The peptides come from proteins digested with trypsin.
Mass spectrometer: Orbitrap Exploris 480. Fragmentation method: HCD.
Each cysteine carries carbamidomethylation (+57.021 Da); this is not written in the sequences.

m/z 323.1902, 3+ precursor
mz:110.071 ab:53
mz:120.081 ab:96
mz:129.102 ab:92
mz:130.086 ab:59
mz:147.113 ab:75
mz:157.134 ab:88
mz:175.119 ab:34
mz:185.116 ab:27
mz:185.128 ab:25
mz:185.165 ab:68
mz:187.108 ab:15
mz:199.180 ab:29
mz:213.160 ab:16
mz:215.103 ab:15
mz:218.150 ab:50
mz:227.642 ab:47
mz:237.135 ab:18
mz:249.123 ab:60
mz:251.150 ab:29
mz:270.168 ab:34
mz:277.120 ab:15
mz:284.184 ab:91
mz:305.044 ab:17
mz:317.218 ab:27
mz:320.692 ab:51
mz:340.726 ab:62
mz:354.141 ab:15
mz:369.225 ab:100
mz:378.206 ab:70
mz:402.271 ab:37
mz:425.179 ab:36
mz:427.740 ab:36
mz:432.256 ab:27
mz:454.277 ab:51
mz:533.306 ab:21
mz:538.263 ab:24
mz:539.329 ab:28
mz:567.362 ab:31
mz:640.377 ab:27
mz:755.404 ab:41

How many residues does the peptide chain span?
A total of 9 residues.

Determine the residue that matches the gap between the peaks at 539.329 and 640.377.
Taking the difference yields 101.048, in agreement with threonine (T), residue mass 101.048.

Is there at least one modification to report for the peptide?
The answer is no.

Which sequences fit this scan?
LVDTHAIAK
Probability correct: 99%
Alternative assignments: nothing close

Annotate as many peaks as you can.
- 147.113: y1
- 218.150: y2
- 402.271: y4
- 539.329: y5
- 270.168: y5^2+
- 640.377: y6
- 320.692: y6^2+
- 755.404: y7
- 378.206: y7^2+
- 427.740: y8^2+
- 213.160: b2
- 129.102: y1-H2O
- 130.086: y1-NH3
- 185.165: a2
- 354.141: internal DTH
- 425.179: internal DTHA
- 110.071: imm H